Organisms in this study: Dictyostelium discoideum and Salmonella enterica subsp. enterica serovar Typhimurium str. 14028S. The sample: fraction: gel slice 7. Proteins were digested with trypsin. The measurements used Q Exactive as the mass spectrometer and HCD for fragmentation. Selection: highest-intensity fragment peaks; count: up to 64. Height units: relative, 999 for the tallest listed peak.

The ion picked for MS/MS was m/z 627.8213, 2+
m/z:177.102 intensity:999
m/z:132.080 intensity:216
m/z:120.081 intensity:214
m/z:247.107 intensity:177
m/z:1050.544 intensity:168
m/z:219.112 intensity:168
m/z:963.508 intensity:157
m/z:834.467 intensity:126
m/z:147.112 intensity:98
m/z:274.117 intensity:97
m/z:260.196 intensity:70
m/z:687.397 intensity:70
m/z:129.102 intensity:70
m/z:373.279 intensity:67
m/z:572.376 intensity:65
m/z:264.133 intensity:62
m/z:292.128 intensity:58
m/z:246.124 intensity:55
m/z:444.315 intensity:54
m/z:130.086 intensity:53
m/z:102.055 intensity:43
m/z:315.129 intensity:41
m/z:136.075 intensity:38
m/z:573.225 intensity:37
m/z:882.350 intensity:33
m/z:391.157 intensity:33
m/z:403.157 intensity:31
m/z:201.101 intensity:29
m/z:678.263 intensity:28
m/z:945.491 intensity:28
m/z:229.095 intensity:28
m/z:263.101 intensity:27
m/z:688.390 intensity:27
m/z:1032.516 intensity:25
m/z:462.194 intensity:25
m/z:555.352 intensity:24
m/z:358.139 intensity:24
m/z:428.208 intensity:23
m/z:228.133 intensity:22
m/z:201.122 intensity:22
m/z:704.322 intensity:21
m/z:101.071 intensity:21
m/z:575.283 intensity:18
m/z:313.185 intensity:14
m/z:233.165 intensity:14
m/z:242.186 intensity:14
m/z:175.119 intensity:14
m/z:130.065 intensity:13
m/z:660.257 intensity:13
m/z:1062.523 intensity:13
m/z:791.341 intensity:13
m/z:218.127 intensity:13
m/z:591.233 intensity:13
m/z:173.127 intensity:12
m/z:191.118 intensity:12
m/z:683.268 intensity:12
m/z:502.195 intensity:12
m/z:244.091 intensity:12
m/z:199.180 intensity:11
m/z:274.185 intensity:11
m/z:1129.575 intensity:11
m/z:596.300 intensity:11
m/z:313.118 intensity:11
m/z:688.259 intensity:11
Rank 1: (cam)-FSEFDQALLK (0.80)
Measured neutral mass: 1253.628 Da
Assigned peaks: 101.071 immonium Q | 102.055 immonium E | 120.081 immonium F | 129.102 y1-H2O | 130.086 y1-NH3 | 147.112 y1 | 177.102 a1 | 242.186 y2-H2O | 244.091 internal-DQ | 260.196 y2 | 263.101 internal-FD | 264.133 a2 | 274.117 b2-H2O | 292.128 b2 | 313.185 internal-QAL | 315.129 internal-DQA | 373.279 y3 | 391.157 internal-FDQ | 403.157 b3-H2O | 444.315 y4 | 462.194 internal-FDQA | 555.352 y5-NH3 | 572.376 y5 | 683.268 b5 | 687.397 y6 | 834.467 y7 | 882.350 b7 | 945.491 y8-H2O | 963.508 y8 | 1050.544 y9